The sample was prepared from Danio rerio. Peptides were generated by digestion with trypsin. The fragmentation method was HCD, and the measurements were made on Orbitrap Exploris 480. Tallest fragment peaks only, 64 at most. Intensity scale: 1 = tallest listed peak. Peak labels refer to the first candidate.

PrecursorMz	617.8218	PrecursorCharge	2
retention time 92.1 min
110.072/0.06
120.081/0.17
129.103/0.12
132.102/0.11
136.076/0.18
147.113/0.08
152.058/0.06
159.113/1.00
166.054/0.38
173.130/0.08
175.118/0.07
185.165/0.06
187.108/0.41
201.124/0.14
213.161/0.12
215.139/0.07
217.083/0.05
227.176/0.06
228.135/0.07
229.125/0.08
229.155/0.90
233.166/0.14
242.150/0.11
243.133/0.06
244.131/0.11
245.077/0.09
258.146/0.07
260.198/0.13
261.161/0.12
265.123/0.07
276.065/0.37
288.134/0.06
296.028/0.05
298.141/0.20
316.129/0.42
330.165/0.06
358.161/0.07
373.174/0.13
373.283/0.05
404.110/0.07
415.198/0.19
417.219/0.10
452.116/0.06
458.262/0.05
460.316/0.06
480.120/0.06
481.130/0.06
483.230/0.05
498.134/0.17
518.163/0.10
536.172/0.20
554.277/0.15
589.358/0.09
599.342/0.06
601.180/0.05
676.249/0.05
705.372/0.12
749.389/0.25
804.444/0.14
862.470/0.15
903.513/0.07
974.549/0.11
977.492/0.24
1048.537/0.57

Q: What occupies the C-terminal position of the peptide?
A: K (lysine).

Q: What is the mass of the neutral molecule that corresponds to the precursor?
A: 1233.629 Da, from (m/z − 1.00728) × 2.

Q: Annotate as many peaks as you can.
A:
| m/z | ion |
|---|---|
| 147.113 | y1+ |
| 260.198 | y2+ |
| 373.283 | y3+ |
| 460.316 | y4+ |
| 589.358 | y5+ |
| 749.389 | y6+ |
| 862.470 | y7+ |
| 1048.537 | y9+ |
| 187.108 | b2+ |
| 258.146 | b3+ |
| 373.174 | b4+ |
| 129.103 | y1-H2O+ |
| 159.113 | a2+ |
| 330.165 | ESI internal |

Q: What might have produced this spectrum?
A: SVADLC[Carbamidomethyl]ESILK
Reliability: almost certain, 99%
Alternative assignments: none found

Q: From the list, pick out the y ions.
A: y1, y2, y3, y4, y5, y6, y7 and y9.